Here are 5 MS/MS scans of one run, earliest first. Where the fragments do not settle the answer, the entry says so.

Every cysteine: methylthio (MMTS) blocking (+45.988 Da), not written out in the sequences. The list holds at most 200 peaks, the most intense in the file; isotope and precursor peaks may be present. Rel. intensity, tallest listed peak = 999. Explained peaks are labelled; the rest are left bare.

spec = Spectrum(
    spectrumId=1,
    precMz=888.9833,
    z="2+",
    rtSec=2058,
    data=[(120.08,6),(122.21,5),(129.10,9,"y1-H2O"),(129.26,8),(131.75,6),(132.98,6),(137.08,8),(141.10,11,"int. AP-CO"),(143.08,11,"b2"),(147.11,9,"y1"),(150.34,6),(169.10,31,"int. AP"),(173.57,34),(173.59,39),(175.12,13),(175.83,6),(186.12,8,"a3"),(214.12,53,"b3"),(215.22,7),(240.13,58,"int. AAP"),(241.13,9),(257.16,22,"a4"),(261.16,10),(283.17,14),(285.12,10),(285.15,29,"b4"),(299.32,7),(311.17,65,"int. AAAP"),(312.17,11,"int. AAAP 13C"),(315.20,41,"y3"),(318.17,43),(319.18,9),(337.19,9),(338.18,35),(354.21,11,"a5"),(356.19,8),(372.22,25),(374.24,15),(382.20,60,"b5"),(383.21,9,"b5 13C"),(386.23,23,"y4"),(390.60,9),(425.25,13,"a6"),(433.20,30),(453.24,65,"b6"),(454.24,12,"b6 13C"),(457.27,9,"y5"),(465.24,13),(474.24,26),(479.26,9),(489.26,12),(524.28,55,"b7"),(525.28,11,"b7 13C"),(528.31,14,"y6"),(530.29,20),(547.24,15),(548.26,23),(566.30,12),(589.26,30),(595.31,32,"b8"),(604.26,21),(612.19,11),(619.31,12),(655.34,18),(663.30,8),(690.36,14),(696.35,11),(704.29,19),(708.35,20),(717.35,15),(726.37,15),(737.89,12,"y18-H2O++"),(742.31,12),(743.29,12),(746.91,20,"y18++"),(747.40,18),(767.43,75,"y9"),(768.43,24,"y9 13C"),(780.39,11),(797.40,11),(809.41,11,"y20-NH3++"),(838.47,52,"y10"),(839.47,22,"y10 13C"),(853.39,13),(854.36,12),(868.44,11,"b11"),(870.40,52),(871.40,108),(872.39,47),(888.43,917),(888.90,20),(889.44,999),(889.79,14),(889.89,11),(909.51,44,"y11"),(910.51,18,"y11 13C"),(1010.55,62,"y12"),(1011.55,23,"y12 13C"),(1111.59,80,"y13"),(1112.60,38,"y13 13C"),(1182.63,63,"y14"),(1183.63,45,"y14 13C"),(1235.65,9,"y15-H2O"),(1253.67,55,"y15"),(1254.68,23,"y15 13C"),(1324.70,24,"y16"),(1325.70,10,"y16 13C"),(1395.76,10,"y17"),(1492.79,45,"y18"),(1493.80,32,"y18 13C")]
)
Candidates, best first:
1. AAAAPAAAATTAAPAAAAAPAK | 0.99
Calculated mass: 1775.9530 Da | Protein match: Large ribosomal subunit protein uL10 (Rplp0, P14869)

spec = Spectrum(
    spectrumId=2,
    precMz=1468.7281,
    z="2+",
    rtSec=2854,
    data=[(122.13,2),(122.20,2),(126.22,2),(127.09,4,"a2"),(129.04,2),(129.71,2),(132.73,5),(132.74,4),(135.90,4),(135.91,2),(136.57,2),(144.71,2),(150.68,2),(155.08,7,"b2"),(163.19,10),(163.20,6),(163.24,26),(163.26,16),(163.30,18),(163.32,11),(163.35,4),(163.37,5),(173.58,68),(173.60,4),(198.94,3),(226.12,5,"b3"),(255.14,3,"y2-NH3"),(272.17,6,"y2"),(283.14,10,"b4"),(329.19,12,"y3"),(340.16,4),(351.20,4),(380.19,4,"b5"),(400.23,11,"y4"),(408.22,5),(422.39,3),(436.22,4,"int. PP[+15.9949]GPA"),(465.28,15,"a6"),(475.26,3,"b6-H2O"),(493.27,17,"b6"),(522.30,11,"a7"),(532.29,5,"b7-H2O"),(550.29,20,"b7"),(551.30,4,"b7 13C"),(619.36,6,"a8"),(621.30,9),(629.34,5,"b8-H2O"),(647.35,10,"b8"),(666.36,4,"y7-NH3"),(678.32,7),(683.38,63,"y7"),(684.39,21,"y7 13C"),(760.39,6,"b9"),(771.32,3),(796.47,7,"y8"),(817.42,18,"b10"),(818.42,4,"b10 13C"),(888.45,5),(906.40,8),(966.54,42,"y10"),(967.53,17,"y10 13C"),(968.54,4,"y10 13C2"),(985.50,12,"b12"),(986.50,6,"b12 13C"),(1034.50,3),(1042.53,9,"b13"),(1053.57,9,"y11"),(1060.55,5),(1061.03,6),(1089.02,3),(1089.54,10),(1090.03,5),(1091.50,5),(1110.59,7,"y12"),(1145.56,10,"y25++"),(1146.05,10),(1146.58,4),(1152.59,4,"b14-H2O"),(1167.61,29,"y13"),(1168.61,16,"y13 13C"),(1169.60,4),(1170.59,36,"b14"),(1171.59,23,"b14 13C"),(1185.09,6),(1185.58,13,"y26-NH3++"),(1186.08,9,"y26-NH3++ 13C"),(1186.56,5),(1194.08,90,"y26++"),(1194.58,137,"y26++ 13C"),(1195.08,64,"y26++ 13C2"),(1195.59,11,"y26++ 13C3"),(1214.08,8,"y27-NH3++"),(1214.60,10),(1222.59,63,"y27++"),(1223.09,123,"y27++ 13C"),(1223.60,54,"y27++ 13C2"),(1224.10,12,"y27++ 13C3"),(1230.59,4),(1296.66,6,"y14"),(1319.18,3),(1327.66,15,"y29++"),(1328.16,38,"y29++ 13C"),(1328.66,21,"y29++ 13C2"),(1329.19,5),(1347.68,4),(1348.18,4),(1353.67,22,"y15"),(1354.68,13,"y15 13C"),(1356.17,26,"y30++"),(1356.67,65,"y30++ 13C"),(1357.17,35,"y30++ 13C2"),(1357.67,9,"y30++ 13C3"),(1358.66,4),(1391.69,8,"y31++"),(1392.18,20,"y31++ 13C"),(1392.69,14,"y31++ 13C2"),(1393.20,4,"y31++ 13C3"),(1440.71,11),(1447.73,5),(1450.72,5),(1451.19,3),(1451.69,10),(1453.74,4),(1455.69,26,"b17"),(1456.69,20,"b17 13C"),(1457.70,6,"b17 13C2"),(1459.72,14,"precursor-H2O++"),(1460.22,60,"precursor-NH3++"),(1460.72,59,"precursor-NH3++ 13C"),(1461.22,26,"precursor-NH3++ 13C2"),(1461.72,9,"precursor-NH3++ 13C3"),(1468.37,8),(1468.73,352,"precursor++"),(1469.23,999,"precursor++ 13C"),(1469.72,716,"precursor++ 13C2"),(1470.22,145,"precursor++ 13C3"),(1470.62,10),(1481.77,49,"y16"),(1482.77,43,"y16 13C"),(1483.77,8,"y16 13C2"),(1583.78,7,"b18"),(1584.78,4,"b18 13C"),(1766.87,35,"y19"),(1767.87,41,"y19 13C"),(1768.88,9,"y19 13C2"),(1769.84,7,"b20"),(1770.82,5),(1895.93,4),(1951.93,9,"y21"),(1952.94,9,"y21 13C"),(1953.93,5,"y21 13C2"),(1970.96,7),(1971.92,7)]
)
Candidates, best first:
1. GPAGPIGPP[+15.9949]GPAGQP[+15.9949]GDKGEGGSP[+15.9949]GLP[+15.9949]GIAGPR | 0.75

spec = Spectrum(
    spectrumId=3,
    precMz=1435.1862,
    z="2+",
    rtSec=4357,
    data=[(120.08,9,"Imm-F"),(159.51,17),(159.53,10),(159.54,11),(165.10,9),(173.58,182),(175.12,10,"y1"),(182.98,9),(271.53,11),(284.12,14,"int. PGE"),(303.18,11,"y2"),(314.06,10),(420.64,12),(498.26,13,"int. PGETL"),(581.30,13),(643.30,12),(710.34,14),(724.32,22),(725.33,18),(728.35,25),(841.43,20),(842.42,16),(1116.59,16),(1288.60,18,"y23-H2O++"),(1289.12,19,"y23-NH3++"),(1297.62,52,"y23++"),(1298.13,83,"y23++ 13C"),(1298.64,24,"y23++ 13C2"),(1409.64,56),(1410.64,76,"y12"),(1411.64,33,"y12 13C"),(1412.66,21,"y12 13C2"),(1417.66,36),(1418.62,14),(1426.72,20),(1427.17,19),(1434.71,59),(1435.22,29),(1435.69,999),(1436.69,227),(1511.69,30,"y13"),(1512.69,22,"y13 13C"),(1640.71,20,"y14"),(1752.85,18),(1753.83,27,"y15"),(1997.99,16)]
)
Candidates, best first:
1. FQPGETLTEILETPATN[+0.9840]EQEAEHQR | 0.40
2. FQPGETLTEILETPATNEQ[+0.9840]EAEHQR | 0.30

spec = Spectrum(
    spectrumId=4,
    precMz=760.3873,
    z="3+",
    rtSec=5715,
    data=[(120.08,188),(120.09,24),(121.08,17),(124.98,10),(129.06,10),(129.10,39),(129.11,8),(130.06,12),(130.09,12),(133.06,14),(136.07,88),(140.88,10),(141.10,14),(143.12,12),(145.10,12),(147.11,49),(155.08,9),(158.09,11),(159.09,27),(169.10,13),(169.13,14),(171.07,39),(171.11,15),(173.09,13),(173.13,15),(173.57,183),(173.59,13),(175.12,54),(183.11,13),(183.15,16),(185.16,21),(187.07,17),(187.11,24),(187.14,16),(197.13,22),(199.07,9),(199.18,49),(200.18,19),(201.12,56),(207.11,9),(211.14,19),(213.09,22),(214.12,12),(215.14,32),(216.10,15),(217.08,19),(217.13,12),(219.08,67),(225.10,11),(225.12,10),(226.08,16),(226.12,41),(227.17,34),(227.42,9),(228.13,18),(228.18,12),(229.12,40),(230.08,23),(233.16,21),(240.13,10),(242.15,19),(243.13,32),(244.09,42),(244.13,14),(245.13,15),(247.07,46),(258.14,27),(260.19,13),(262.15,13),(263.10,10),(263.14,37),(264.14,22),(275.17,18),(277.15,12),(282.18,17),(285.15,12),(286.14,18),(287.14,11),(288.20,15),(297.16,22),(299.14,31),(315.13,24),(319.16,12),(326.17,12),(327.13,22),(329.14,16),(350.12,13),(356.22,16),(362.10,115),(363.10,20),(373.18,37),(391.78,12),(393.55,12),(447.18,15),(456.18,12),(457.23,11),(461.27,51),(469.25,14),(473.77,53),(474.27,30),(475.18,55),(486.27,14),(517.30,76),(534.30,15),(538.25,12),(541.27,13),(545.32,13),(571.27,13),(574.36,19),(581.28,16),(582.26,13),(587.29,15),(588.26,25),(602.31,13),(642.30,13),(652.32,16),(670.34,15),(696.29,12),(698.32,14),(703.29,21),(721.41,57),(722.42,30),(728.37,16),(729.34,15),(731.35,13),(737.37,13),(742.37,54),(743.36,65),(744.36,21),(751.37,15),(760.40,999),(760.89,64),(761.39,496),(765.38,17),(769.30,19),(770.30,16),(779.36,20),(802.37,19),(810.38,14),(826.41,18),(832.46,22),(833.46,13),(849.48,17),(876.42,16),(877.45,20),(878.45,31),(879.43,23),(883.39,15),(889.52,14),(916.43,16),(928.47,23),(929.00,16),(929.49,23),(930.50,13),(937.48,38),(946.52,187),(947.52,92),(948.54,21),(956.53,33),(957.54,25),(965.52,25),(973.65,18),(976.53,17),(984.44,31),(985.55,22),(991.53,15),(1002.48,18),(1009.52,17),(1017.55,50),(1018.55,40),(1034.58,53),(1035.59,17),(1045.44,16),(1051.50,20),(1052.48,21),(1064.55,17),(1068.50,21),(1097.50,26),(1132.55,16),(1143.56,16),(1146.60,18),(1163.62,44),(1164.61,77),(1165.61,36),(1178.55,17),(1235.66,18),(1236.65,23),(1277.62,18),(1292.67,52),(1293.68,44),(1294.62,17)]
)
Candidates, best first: no peptide assigned

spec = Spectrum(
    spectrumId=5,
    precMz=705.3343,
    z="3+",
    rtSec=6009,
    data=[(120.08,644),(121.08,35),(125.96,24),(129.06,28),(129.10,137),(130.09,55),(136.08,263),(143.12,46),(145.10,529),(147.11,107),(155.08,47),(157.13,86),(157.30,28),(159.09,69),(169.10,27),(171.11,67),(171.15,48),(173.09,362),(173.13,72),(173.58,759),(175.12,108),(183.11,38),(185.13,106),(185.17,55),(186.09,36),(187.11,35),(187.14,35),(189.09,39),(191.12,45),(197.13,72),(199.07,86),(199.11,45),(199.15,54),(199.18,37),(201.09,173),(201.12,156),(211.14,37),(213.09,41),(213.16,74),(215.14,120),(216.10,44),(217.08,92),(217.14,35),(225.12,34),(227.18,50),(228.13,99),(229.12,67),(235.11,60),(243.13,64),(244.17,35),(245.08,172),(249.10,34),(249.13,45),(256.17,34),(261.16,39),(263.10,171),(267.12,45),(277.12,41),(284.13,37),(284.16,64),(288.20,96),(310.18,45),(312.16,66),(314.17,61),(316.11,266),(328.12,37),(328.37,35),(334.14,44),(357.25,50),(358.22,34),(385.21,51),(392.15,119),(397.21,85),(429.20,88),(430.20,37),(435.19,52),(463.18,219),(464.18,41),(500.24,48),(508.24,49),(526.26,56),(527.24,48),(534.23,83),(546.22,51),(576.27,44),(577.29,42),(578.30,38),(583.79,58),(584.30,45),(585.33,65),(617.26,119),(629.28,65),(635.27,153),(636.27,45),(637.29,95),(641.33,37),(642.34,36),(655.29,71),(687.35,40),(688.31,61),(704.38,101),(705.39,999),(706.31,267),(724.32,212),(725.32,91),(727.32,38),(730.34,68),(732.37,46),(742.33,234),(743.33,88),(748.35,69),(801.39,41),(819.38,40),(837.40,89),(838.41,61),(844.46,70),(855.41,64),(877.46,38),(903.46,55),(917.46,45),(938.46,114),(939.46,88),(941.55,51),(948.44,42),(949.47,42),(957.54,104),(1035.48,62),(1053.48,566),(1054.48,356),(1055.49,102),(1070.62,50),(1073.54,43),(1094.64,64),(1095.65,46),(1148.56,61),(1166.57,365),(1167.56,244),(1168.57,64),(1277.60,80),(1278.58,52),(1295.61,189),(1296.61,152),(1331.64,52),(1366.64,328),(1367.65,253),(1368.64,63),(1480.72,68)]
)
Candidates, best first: none found

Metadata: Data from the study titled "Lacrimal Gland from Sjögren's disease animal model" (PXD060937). Taxon: Mus musculus. The study compares the lacrimal gland proteome of a mouse model of Sjögren's disease and aqueous-deficient dry eye with wild-type control mice. Lacrimal glands from 38-week-old male NOD-derived NOR/LtJ mice and age- and sex-matched BALB/c controls were analysed by label-free quantitative proteomics. Experimental condition: material: lacrimal gland; strain: NOR/LtJ (NOD-derived); health: Sjögren's disease model (dry eye); time: 38 weeks of age; extract: urea lysate, S-Trap tryptic digest. Cleavage enzyme: trypsin. Acquisition: HCD on Orbitrap Fusion ETD.